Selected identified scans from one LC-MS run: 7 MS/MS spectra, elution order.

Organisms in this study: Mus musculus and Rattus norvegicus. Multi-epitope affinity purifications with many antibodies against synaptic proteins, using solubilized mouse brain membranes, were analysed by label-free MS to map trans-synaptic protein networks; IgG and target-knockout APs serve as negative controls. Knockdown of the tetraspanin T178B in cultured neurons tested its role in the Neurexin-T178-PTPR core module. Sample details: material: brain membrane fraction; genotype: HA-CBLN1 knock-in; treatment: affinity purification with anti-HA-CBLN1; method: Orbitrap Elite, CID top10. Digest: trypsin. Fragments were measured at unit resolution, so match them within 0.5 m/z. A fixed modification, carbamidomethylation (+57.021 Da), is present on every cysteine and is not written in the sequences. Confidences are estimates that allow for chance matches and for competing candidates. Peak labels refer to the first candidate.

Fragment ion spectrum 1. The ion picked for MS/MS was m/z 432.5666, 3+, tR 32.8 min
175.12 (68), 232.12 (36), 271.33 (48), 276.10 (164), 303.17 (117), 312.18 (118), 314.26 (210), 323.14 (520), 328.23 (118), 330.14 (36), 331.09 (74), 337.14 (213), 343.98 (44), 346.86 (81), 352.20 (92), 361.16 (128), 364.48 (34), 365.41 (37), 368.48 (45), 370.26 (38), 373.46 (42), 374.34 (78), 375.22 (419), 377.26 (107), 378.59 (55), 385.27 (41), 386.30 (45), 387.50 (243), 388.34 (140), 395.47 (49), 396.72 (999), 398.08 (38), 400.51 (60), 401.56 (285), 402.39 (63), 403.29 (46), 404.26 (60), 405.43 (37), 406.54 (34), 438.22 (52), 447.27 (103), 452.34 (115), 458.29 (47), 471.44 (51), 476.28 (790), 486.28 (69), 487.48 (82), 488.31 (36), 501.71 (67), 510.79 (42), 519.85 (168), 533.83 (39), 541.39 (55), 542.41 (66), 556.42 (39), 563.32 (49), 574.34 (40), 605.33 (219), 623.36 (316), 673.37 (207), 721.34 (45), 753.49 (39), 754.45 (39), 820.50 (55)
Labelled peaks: 175.12: y1 +R, 276.10: y2 +T, 375.22: y3 +V, 476.28: y4 +T, 623.36: y5 +M[Oxidation], 312.18: y5^2, 754.45: y6 +M, 556.42: y9^2 +LPF, 542.41: b5, 673.37: b6 +M, 337.14: b6^2, 820.50: b7 +M[Oxidation], 510.79: b9^2 +TV, 458.29: y4-H2O, 605.33: y5-H2O, 303.17: y5-H2O^2, 377.26: b4-H2O, 328.23: b6-H2O^2, 452.34: b8-H2O^2
Best candidate: ALLPFMM[Oxidation]TVTR
Reliability: firm, 99%
Formula: C58H98N14O15S2

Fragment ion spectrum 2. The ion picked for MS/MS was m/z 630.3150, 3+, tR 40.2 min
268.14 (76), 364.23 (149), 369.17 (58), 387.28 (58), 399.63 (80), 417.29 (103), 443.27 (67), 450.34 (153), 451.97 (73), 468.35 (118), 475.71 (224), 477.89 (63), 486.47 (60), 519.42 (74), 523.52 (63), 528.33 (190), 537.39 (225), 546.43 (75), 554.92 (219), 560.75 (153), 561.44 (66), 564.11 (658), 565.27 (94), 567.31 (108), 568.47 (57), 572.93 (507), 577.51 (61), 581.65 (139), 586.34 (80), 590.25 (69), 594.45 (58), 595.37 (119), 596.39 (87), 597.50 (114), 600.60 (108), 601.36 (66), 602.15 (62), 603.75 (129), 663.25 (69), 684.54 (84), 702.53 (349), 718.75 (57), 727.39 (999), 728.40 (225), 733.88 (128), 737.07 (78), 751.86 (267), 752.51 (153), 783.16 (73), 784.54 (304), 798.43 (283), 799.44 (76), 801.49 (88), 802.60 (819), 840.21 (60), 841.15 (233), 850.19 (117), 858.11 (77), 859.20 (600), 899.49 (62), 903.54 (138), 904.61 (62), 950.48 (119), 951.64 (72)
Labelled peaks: 417.29: y3 +ELR, 564.11: y4 +M[Oxidation], 727.39: y5 +Y, 364.23: y5^2, 798.43: y6 +A, 899.49: y7 +T, 450.34: y7^2, 702.53: y12^2, 751.86: y13^2 +V, 802.60: y14^2 +T, 859.20: y15^2 +L, 387.28: b4, 486.47: b5 +V, 903.54: b9, 737.07: b14^2, 801.49: b15^2 +E, 858.11: b16^2 +L, 268.14: b3-H2O, 369.17: b4-H2O, 468.35: b5-H2O, 537.39: y9^2 or b11-H2O^2, 572.93: b12-H2O^2 or y15^3, 565.27: y4 M+1, 728.40: y5 M+1, 799.44: y6 M+1, 904.61: b9 M+1
Best candidate: ATLTVDKSSSTAYM[Oxidation]ELR
Reliability: firm, 98%
Formula: C79H133N21O30S

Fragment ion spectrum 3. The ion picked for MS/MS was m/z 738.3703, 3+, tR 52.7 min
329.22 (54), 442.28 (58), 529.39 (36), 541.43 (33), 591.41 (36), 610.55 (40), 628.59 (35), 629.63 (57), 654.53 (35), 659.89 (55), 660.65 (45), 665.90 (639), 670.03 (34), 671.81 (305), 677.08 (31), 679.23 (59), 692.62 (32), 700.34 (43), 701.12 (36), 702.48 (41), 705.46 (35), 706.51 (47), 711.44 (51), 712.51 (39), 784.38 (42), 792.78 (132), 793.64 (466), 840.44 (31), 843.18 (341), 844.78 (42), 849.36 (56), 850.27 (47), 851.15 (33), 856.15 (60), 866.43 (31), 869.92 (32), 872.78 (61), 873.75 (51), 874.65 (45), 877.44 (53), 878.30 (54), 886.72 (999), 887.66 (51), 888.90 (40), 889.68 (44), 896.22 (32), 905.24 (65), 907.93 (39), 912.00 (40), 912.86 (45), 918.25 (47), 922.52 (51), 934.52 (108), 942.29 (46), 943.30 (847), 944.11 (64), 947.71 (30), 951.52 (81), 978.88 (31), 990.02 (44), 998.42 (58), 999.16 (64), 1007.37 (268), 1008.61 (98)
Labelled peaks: 541.43: y5, 793.64: y15^2, 843.18: y16^2 +V, 886.72: y17^2 +S, 943.30: y18^2 +L, 1007.37: y19^2 +Q, 329.22: b3 +SLQ, 442.28: b4 +L, 671.81: b13^2 or y19^3
Best candidate: SLQLSVDNVTVEGQMAGAHTR
Reliability: good, 90%
Formula: C91H153N29O33S

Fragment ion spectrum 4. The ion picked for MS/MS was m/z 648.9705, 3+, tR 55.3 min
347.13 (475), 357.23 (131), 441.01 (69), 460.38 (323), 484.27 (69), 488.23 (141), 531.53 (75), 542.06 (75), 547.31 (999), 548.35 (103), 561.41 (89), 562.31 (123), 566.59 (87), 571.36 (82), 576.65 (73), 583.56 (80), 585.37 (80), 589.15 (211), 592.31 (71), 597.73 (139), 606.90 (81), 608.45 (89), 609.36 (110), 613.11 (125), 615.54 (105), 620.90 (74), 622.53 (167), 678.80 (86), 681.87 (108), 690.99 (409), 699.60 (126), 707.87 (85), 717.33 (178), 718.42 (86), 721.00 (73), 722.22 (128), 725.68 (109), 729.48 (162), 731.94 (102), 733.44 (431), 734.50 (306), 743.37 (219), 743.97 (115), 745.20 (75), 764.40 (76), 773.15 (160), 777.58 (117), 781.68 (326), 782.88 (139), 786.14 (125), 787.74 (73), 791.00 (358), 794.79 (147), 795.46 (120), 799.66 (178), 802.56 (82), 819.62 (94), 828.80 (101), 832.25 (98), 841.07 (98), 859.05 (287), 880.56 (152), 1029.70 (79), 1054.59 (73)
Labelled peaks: 347.13: y3 +GDR, 460.38: y4 +L, 547.31: y5 +S, 733.44: y7 +SV, 880.56: y8 +F, 441.01: y8^2, 484.27: y9^2 +S, 1054.59: y10 +S, 678.80: y13^2 +QSS, 729.48: y14^2 +T, 794.79: y15^2 +M, 859.05: y16^2 +Q, 357.23: b3 +DIQ, 488.23: b4 +M, 717.33: b6 +TQ, 606.90: b11^2, 743.37: b14^2 +SVS, 597.73: b11-H2O^2, 690.99: b13-H2O^2, 791.00: b15-H2O^2, 571.36: y11^2 or b5-H2O, 548.35: y5 M+1, 718.42: b6 M+1
Best candidate: DIQMTQSSSSFSVSLGDR
Reliability: firm, 99%
Formula: C79H129N23O32S

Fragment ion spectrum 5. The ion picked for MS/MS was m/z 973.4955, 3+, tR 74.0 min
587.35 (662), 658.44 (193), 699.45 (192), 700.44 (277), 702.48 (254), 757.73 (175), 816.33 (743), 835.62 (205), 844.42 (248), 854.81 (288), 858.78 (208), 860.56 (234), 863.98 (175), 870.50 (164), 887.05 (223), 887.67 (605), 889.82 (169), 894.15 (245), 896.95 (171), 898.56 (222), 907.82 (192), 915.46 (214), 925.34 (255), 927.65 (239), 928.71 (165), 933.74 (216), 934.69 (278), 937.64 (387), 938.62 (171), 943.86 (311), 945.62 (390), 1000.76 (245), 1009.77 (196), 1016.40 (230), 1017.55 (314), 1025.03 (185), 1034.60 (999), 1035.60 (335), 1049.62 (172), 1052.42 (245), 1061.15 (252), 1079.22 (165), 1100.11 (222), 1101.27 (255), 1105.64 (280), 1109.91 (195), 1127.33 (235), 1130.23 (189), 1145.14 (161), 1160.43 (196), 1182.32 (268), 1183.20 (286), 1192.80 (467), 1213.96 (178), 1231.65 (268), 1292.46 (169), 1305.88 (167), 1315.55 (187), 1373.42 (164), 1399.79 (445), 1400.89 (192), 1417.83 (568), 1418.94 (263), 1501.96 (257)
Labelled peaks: 587.35: y5, 702.48: y6 +D, 816.33: y7 +N, 887.67: y8 +A, 1034.60: y9 +F, 1105.64: y10 +A, 1192.80: y11 +S, 1305.88: y12 +I, 1501.96: y14 +PV, 844.42: y15^2 +W, 1182.32: y21^2, 1417.83: b12, 863.98: b15^2 +PVI, 907.82: b16^2 +S, 1052.42: b19^2 +AFA, 870.50: y8-NH3, 1017.55: y9-NH3, 1399.79: b12-H2O, 1231.65: b11 or y22^2, 1035.60: y9 M+1, 1400.89: b12-H2O M+1, 1418.94: b12 M+1
Best candidate: QTVQVSLM[Oxidation]LNTWPVISAFANDPDVTR
Reliability: firm, 99%
Formula: C129H204N34O41S

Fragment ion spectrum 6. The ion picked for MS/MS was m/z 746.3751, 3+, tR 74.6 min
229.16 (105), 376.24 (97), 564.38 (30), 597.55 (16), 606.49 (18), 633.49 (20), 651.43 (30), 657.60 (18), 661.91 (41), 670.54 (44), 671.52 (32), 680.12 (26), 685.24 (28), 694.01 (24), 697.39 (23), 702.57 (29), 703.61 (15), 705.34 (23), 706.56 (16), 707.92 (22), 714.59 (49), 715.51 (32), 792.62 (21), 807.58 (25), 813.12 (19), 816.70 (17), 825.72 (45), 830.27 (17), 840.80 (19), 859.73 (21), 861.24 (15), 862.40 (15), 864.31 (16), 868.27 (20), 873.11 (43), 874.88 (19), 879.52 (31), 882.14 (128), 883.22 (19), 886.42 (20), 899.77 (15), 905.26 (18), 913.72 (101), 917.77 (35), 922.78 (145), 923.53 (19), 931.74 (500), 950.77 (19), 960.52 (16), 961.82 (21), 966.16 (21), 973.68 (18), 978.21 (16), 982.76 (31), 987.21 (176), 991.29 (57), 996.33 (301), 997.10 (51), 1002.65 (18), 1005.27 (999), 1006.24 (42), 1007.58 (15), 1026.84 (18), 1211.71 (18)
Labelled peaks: 229.16: y2 +PL, 376.24: y3 +F, 792.62: y7, 879.52: y8 +S, 680.12: b12^2, 825.72: b15^2 +SGF, 882.14: b16^2 +L, 931.74: b17^2 +V, 1005.27: b18^2 +F, 873.11: b16-H2O^2, 922.78: b17-H2O^2, 996.33: b18-H2O^2
Best candidate: GNLM[Oxidation]GGWKYSTFSGFLVFPL
Reliability: good, 90%
Formula: C108H153N23O27S

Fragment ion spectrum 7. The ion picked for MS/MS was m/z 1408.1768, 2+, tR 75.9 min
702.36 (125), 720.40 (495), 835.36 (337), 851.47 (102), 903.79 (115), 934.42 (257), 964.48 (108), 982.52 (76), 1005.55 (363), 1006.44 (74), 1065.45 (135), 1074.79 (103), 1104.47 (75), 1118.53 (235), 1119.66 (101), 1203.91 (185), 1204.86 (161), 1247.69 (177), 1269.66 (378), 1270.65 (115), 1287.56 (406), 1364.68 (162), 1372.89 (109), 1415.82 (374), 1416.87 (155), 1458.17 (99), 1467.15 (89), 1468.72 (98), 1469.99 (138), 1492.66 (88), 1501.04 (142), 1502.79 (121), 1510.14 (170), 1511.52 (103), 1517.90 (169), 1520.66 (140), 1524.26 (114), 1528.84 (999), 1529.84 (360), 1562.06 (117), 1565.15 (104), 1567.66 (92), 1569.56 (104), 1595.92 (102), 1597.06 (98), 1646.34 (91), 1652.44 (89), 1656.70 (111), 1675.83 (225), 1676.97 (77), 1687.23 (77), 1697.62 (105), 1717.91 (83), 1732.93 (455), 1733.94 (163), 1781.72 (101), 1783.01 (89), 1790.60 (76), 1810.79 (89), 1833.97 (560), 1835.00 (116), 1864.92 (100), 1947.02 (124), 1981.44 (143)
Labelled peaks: 720.40: y6, 835.36: y7 +D, 934.42: y8 +V, 1005.55: y9 +A, 1118.53: y10 +I, 1247.69: y11 +E, 1415.82: y13 +PA, 1528.84: y14 +L, 1675.83: y15 +F, 1732.93: y16 +G, 1833.97: y17 +T, 1947.02: y18 +I, 982.52: b8, 1287.56: b11 +TGF, 1810.79: b16, 702.36: y6-H2O, 851.47: b7-H2O, 964.48: b8-H2O, 1065.45: b9-H2O, 1269.66: b11-H2O, 1006.44: y9 M+1, 1119.66: y10 M+1, 1270.65: b11-H2O M+1, 1416.87: y13 M+1, 1529.84: y14 M+1, 1676.97: y15 M+1, 1733.94: y16 M+1, 1835.00: y17 M+1
Best candidate: EFSLTCMITGFLPAEIAVDWTSNGR
Reliability: firm, 99%
Formula: C125H191N31O39S2